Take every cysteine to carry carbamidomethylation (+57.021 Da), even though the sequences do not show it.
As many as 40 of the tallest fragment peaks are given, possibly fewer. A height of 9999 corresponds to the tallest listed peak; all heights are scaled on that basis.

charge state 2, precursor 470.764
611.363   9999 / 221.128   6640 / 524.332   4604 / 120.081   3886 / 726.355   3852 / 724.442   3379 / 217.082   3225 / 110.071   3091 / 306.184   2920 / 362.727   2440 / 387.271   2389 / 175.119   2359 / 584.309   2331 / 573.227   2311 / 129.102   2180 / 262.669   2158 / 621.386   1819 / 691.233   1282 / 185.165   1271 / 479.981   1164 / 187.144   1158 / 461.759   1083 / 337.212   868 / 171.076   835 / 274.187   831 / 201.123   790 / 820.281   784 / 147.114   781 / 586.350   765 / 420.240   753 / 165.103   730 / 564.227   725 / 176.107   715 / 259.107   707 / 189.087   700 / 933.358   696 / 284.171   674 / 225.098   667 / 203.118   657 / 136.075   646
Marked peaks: 110.07 imm. H | 175.12 y1 | 189.09 a2 | 201.12 internal IS | 217.08 b2 | 225.10 internal SH | 262.67 y4++ | 274.19 y2 | 306.18 y5++ | 362.73 y6++ | 387.27 y3 | 420.24 y7++ | 461.76 p-H2O++ | 524.33 y4 | 611.36 y5 | 724.44 y6
Proposed peptide: TDISHLVR
Conf.: 99%
PTMs: none
Share of listed intensity explained: 52%
Protein: Nuclear autoantigenic sperm protein (NASP, P49321)
Taxon: Homo sapiens
Order not shown by the fragments: none

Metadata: Material from Homo sapiens was analysed. Fragmentation mode: HCD.